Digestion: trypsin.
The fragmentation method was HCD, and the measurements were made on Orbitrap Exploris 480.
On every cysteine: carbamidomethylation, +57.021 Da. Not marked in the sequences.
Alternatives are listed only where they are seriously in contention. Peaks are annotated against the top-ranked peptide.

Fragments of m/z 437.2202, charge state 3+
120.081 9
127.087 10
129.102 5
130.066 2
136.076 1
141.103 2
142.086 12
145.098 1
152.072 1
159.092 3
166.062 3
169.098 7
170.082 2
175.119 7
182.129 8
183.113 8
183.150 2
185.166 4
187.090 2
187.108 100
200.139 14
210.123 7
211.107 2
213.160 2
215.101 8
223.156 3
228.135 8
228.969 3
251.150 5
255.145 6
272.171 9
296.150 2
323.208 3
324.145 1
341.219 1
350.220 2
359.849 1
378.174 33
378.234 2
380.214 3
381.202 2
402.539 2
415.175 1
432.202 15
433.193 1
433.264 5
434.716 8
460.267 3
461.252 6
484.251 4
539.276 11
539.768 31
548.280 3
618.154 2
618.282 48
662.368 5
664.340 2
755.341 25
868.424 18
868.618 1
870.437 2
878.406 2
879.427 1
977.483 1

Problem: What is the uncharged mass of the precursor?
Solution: A neutral mass of 1308.639 Da follows from (m/z − 1.00728) × 3.

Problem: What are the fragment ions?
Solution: 175.119 [y1], 272.171 [y2], 432.202 [y3], 618.282 [y4], 755.341 [y5], 378.174 [y5^2], 868.424 [y6], 434.716 [y6^2], 484.251 [y7^2], 548.280 [y8^2], 215.101 [b2], 255.145 [y2-NH3], 415.175 [y3-NH3], 539.768 [y8-NH3^2], 187.108 [a2], 185.166 [VL-CO internal], 200.139 [VQ-CO internal], 213.160 [VL internal], 223.156 [LH-CO internal], 228.135 [VQ internal], 251.150 [LH internal], 296.150 [HW-CO internal], 324.145 [HW internal], 341.219 [QVL internal], 350.220 [VLH internal], 159.092 [immonium W]

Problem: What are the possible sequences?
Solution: DVQVLHWCPR [99%]

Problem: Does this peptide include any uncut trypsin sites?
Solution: None present.